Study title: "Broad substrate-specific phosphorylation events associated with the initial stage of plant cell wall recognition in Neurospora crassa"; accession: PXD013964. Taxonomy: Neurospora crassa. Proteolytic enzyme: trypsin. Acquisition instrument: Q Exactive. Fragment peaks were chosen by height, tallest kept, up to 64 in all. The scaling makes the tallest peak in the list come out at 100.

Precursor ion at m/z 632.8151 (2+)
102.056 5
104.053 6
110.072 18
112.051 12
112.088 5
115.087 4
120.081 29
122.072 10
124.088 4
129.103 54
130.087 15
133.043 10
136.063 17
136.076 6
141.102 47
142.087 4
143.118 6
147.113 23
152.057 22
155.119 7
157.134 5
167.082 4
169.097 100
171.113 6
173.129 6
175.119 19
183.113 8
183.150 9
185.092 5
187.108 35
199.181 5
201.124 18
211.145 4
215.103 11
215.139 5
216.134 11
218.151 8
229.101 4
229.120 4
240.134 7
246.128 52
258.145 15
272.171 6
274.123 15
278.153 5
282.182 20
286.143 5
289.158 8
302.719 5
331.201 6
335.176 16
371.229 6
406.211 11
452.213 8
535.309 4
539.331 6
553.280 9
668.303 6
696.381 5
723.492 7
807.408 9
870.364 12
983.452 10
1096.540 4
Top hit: PAILSDDFAGMK (firm)
Chemical formula: C56H89N13O18S | Theoretical neutral mass: 1263.6169 Da | Precursor error: -1.0 ppm | Explained intensity: 44% | Bond coverage: 9 of 11 | From protein: CUE domain-containing protein (NCU11427, A7UXH9) | Organism: Neurospora crassa | Cleavage: one end was not made by the enzyme
Annotated peaks:
- 104.053: imm M
- 120.081: imm F
- 129.103: y1-H2O
- 130.087: y1-NH3
- 141.102: a2
- 147.113: y1
- 169.097: b2
- 278.153: y2
- 282.182: b3
- 335.176: y3
- 406.211: y4
- 553.280: y5
- 668.303: y6
- 870.364: y8
- 983.452: y9
- 1096.540: y10